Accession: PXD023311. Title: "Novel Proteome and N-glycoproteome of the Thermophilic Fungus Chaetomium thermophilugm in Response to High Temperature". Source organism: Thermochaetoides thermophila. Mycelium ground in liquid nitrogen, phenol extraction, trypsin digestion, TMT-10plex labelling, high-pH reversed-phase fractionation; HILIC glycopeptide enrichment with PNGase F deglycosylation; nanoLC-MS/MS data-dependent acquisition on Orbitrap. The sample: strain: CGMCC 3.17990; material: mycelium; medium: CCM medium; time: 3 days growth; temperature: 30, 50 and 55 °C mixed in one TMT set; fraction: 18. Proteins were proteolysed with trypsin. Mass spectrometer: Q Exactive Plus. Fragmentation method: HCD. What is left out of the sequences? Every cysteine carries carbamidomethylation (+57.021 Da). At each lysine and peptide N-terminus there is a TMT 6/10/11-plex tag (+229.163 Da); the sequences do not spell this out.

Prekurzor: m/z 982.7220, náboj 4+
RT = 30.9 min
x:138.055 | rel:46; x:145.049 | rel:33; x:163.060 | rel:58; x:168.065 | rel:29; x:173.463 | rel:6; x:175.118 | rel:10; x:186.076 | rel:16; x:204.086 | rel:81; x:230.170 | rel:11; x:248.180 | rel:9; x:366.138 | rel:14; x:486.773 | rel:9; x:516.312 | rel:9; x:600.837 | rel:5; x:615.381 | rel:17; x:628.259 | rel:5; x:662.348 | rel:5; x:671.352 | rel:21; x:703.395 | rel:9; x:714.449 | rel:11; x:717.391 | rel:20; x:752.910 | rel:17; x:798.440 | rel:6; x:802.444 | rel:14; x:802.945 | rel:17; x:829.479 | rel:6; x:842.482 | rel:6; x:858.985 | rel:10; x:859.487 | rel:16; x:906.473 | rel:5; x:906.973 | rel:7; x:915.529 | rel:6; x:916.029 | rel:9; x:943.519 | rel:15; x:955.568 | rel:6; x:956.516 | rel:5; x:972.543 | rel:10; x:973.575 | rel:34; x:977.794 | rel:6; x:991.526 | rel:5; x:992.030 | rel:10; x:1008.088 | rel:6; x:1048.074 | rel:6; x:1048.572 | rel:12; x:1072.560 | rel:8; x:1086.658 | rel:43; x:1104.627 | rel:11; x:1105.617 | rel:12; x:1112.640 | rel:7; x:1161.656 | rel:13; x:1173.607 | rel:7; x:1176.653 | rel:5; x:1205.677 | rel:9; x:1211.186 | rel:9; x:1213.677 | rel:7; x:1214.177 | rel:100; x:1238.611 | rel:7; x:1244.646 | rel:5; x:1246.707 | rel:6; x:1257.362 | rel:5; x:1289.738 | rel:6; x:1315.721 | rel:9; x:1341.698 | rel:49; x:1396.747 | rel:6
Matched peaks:
y1+: 175.118
y4+: 516.312
y5+: 615.381
y6+: 714.449
y7+: 829.479
y8+: 943.519
y9+: 1072.560
y10+: 1173.607
y11+: 1244.646
y12+: 1341.698
y12++: 671.352
y12-H2O++: 662.348
oxonium HexNAc fragment: 138.055
oxonium HexNAc-2H2O: 168.065
oxonium HexNAc-H2O: 186.076
oxonium HexNAc: 204.086
oxonium HexHexNAc: 366.138
Y0++: 1112.640
Y1++: 1214.177
Y2++: 1315.721
Y3++: 1396.747
PATEND internal: 628.259
whole tag: 230.170
Candidate peptides: {"VN(+1702.58)ITILPATENDVVEIVR at M+1": 0.90}
Formula: C160[13C]4H277N26[15N]O81
Calculated monoisotopic mass: 3925.8491 Da
Backbone bonds with an ion: 10 of 17